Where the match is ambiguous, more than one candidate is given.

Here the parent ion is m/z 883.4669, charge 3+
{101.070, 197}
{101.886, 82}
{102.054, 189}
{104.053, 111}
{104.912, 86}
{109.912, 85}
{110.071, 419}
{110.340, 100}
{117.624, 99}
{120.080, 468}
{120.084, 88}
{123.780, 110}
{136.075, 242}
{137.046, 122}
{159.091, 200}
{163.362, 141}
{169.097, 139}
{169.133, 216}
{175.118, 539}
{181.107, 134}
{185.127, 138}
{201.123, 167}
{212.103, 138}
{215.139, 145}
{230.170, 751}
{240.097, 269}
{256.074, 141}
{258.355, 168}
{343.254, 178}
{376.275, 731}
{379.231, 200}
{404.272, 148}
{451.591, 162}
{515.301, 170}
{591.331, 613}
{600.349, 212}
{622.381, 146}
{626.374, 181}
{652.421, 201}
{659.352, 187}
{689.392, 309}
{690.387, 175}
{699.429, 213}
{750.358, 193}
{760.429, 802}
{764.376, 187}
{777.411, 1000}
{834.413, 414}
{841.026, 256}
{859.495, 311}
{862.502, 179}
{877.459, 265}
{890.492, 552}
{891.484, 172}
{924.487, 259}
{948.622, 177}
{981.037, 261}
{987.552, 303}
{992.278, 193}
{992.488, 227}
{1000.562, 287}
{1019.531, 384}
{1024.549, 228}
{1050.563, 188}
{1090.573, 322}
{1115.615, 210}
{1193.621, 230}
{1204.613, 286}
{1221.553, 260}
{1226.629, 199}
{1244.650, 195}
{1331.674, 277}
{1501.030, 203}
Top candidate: (tmt)-VFDWIEANLSEQQVASNTLVR [99%]
Modified residues: a TMT 6/10/11-plex tag on the N-terminus
Formula: C115[13C]4H187N30[15N]O37
Error: -0.8 ppm
Neutral mass: 2647.379 Da
Residues whose order the peaks leave open: V1-D3, S16-V20
Identified fragments: 101.070 (Imm-Q); 102.054 (Imm-E); 120.080 (Imm-F); 159.091 (Imm-W); 175.118 (y_1); 230.170 (tag ion); 591.331 (b_3); 689.392 (y_6); 760.429 (y_7); 777.411 (b_4); 859.495 (y_8); 862.502 (a_5); 877.459 (precursor-H2O(3+)); 890.492 (b_5); 987.552 (y_9); 1019.531 (b_6); 1090.573 (b_7); 1115.615 (y_10); 1204.613 (b_8); 1226.629 (y_11-H2O); 1244.650 (y_11); 1331.674 (y_12)

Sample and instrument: The biological material was derived from Felis catus. Sample conditions: material: kidney cortex. Enzyme: trypsin. Mass spectrometer: Orbitrap Fusion Lumos.